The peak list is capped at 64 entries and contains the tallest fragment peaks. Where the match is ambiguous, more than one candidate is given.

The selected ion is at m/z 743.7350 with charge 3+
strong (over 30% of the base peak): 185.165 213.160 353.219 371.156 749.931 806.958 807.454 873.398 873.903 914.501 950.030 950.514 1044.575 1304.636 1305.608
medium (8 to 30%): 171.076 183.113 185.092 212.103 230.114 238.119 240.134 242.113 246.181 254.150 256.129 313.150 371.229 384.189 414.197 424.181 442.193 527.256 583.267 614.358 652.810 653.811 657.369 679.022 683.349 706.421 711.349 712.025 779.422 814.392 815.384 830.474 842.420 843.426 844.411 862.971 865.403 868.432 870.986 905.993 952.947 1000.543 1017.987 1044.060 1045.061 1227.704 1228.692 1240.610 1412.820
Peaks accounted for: y2 = 246.181, y10 = 1227.704, y10++ = 614.358, y12++ = 706.421, y13++ = 749.931, y14++ = 806.958, y15++ = 870.986, y16++ = 914.501, y17++ = 950.030, y18++ = 1000.543, y19++ = 1044.060, b3 = 230.114, y16-NH3++ = 905.993, b3-H2O = 212.103, b4-H2O = 313.150, b5-H2O = 384.189, y14++ 13C = 807.454
Top candidate: AASTASQNSAIINDRLQELVK
Confidence: near certain
Precursor error: +3.2 ppm | Explained intensity: 28% | Bond coverage: 10 of 20 | Protein match: Cyclic nucleotide-gated channel beta-1 (Cngb1, E1AZ71) | Protein's organism: Mus musculus | Measured neutral mass: 2228.183 Da

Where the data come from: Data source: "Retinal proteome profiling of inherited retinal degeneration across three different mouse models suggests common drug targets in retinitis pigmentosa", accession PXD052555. organism=Mus musculus. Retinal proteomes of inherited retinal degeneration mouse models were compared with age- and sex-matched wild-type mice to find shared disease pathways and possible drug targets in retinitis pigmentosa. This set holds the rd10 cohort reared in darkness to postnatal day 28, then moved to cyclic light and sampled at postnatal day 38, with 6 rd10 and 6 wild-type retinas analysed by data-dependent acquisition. The sample: material: retina; genotype: wild type; health: healthy; time: postnatal day 38; setting: dark rearing to postnatal day 28, then cyclic light rearing for 9 days; sex: female. Enzyme used for proteolysis: trypsin. Recorded with HCD fragmentation (instrument: Q Exactive).